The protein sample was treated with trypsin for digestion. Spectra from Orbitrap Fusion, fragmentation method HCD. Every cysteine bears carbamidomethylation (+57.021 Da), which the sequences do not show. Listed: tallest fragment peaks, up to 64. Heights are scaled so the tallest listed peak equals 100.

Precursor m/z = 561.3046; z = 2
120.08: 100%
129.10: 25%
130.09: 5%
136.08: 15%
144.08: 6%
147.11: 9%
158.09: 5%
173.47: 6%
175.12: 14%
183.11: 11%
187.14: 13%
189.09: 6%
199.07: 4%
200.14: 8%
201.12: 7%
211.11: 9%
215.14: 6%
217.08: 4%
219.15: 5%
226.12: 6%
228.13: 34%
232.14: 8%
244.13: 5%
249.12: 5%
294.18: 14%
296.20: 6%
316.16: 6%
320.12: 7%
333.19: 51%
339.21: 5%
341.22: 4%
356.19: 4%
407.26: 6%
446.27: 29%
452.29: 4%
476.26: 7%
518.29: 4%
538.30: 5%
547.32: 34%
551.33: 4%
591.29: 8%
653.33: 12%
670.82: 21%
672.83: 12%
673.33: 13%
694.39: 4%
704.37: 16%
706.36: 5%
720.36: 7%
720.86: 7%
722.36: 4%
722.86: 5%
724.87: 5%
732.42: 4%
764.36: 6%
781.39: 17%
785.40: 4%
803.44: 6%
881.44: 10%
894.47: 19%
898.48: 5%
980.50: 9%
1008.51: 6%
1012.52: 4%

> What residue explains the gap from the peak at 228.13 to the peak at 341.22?
A residue mass of 113.08, that of leucine or isoleucine (L/I), matches the observed gap of 113.09.

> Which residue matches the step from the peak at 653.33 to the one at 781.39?
It works out to 128.06, which fits glutamine (Q) (residue mass 128.06).

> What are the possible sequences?
LNIQDMIFK
Confidence: 0.99

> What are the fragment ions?
120.08 -> imm(F), 129.10 -> y1-H2O, 130.09 -> y1-NH3, 147.11 -> y1, 200.14 -> a2, 211.11 -> b2-NH3, 228.13 -> b2, 294.18 -> y2, 341.22 -> b3, 356.19 -> internal NIQ, 407.26 -> y3, 538.30 -> y4, 653.33 -> y5, 764.36 -> y6-NH3, 781.39 -> y6, 894.47 -> y7, 1008.51 -> y8

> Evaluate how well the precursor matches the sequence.
Theoretical m/z 561.3048; mass error -0.4 ppm.